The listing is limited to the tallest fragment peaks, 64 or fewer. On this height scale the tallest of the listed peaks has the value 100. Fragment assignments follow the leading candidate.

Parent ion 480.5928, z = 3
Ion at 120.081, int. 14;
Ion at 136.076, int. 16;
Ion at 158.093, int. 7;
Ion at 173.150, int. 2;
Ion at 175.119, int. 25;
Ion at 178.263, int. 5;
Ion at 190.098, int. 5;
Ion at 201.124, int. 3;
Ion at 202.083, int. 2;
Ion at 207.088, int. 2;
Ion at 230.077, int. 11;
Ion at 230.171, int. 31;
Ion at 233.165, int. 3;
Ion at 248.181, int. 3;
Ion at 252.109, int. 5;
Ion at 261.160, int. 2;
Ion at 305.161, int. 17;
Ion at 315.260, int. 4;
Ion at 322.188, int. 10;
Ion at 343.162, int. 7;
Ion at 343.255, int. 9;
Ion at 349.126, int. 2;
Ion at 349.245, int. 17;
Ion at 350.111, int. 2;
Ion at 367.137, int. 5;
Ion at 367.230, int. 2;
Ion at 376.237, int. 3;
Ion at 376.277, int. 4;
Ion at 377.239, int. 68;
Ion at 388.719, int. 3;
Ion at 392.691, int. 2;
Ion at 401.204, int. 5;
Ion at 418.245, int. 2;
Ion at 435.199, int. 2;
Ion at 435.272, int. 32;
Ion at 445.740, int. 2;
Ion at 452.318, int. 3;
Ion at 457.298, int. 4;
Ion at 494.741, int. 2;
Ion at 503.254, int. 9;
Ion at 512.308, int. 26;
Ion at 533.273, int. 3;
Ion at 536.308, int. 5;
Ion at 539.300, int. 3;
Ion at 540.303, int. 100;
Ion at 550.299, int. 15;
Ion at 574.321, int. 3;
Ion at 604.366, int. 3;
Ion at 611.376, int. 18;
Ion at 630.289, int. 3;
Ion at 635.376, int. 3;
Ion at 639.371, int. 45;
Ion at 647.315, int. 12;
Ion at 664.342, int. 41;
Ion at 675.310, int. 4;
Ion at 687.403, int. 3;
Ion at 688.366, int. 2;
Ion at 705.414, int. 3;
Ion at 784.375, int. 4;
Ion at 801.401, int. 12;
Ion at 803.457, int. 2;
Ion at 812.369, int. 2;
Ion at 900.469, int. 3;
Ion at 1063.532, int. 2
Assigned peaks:
175.119 y1 +R
322.188 y2 +F
435.272 y3 +I
550.299 y4 +D
664.342 y5 +N
801.401 y6 +H
401.204 y6(2+)
900.469 y7 +V
1063.532 y8 +Y
377.239 b1 +[TMT6plex]-F
540.303 b2 +Y
639.371 b3 +V
388.719 b4(2+) +H
445.740 b5(2+) +N
503.254 b6(2+) +D
158.093 y1-NH3
305.161 y2-NH3
418.245 y3-NH3
533.273 y4-NH3
647.315 y5-NH3
784.375 y6-NH3
392.691 y6-NH3(2+)
494.741 b6-NH3(2+)
349.245 a1
512.308 a2
611.376 a3
202.083 internal ND-CO
230.077 internal ND
233.165 internal IF-CO
252.109 internal HN
261.160 internal IF
343.162 internal NDI
367.137 internal HND
120.081 F immonium
136.076 Y immonium
230.171 intact tag
Plausible peptides:
- [TMT6plex]-FYVHNDIFR - near certain, 99%
Formula: C66[13C]4H99N16[15N]O16 | Calculated monoisotopic mass: 1438.7560 Da | Share of listed intensity explained: 86% | Bonds covered: 8 of 8 | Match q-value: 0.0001 | Precursor neutral mass: 1438.757 Da

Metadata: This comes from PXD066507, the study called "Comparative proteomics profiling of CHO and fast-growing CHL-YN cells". The sample was obtained from Cricetulus griseus. Sample conditions: tmt channels: CHO-K1-IgG cells, CHL-YN-IgG cells, lung tissue (triplicates); fraction: 24. enzyme=trypsin. Mass spectrometer: Orbitrap Fusion Lumos. Fragmentation method: HCD.